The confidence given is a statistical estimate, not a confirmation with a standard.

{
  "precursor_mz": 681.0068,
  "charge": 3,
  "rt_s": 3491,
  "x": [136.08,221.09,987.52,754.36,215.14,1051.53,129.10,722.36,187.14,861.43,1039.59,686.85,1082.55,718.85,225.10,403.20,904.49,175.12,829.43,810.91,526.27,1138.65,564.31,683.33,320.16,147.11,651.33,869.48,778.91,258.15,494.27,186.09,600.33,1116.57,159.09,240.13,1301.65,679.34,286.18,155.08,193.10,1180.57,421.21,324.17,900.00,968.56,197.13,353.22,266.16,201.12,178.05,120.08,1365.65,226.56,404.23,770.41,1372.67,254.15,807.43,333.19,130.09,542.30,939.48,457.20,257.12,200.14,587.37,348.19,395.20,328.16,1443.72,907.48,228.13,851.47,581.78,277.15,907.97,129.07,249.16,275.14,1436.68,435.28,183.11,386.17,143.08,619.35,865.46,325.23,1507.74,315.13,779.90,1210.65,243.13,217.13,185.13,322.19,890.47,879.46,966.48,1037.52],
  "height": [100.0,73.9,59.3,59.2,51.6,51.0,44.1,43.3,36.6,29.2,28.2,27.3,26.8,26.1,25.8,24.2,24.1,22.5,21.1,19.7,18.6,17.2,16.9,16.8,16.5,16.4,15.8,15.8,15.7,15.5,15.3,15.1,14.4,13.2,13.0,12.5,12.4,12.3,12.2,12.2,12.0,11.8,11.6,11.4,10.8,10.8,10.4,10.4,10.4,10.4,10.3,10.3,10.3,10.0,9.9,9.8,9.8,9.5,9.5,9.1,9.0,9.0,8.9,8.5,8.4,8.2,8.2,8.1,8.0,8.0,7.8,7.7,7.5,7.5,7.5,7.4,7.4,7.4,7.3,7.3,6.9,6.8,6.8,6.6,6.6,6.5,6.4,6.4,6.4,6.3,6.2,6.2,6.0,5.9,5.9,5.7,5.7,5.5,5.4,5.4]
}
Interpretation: YGVTIAAGQEPM(ox)KDEIFR
Confidence: 99%
Modifications: oxidation on M12; Formula: C90H141N23O29S; Monoisotopic mass: 2039.9986 Da; Mass error: -0.0 ppm; Backbone bonds with an ion: 14 of 17; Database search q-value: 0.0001; Measured neutral mass: 2039.999 Da
Interpreted peaks: 136.08: immonium Y, 221.09: b2, 987.52: y8-CH4SO, 754.36: y13^2+, 1051.53: y8, 722.36: y13-CH4SO^2+, 686.85: y12-CH4SO^2+, 718.85: y12^2+, 403.20: b4-H2O, 175.12: y1, 810.91: y14^2+, 526.27: y8^2+, 564.31: y4, 683.33: y11^2+, 320.16: b3, 651.33: y11-CH4SO^2+, 778.91: y14-CH4SO^2+, 258.15: int(GVT), 494.27: y8-CH4SO^2+, 1116.57: y9-CH4SO, 240.13: int(GVT-H2O), 1301.65: y11-CH4SO, 679.34: y5, 286.18: int(TIA), 193.10: a2, 1180.57: y9, 421.21: b4, 120.08: immonium F, 1365.65: y11, 807.43: y6, 939.48: y17^2+, 257.12: int(AGQ), 328.16: int(AAGQ), 1443.72: y13-CH4SO, 581.78: y9-H2O^2+, 1436.68: y12, 386.17: int(AGQE), 315.13: int(GQE), 322.19: y2

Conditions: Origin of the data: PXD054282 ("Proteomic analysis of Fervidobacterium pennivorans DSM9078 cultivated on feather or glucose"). The sample under study is from Fervidobacterium pennivorans DSM 9078. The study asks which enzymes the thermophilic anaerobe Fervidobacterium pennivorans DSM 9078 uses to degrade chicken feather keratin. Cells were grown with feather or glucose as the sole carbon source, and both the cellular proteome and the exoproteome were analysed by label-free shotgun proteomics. Sample details: strain: DSM 9078; genome: CP003260. The protein sample was treated with trypsin for digestion. Spectrometer: Orbitrap Exploris 480.